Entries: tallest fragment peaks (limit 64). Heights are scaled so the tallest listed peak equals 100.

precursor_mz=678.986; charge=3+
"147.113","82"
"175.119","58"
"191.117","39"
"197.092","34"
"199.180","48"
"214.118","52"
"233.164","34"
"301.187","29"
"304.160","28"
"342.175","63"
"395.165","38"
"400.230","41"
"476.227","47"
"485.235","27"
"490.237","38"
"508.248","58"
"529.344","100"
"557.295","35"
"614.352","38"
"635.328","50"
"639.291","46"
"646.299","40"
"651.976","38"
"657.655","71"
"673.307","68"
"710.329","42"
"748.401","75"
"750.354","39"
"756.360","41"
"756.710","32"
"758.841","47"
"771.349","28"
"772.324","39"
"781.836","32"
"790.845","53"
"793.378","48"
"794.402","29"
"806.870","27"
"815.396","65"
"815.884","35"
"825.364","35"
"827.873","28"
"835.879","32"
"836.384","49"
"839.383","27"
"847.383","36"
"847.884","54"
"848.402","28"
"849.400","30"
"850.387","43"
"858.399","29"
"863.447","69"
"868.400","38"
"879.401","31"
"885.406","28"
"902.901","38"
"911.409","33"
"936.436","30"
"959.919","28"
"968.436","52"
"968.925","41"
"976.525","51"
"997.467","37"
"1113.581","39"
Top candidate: VNQIGTLTETFDAIEM[Oxidation]AK, carrying a potassium ion in place of a proton (+37.956 Da) at an undetermined site (0.40)
Neutral mass: 2033.936 Da
Fragment assignments: 147.113 [y1], 304.160 [y5^2], 793.378 [y7], 790.845 [y14^2], 847.383 [y15^2], 911.409 [y16^2], 968.436 [y17^2], 214.118 [b2], 342.175 [b3], 301.187 [y3-CH4SO], 758.841 [y14-CH4SO^2], 781.836 [y14-H2O^2], 902.901 [y16-NH3^2], 936.436 [y17-CH4SO^2], 959.919 [y17-NH3^2], 197.092 [b2-NH3], 657.655 [parent-CH4SO^3], 673.307 [parent-NH3^3], 847.884 [y15^2 13C]

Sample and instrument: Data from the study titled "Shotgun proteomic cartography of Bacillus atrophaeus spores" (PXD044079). The sample analysed here came from Bacillus atrophaeus ATCC 9372. Recorded for this sample: strain: ATCC 9372; material: spores; extract: SDS-PAGE single band, trypsin digest. The protease used was trypsin. Instrument | Q Exactive HF.